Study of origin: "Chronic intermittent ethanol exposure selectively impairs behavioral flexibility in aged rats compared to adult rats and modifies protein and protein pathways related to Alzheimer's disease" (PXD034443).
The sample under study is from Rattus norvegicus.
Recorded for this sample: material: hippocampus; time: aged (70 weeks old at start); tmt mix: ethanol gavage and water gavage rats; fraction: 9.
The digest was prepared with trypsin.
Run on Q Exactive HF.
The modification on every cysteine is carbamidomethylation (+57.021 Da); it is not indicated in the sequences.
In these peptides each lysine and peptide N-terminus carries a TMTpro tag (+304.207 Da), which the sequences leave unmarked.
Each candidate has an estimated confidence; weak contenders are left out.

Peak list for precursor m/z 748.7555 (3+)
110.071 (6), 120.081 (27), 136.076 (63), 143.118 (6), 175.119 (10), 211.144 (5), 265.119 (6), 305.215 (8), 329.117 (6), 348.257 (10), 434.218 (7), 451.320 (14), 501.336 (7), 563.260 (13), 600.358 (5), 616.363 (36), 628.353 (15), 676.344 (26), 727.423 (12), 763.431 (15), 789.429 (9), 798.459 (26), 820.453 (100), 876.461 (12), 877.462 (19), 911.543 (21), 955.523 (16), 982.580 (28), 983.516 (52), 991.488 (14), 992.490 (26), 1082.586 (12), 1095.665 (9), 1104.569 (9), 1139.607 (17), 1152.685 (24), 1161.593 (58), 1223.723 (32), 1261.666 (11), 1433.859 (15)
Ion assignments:
ion	m/z
y2	329.117
b2	628.353
b3	727.423
b4	798.459
b5	911.543
b6	982.580
b7	1095.665
b8	1152.685
b9	1223.723
b11	1433.859
y2-CH4SO	265.119
a2	600.358
imm. H	110.071
imm. Y	136.076
tag ion	305.215
Shortlist:
1. WHVALAIGAPLLLGAGAM(+15.99)Y (confidence 99%)
Modified residues: oxidation on M18 | Formula: C100[13C]7H167N23[15N]2O25S | Theoretical neutral mass: 2243.2461 Da | Precursor mass error: -0.6 ppm | Matched intensity: 34% | Cleavages seen: 10 of 18 | Precursor neutral mass: 2243.245 Da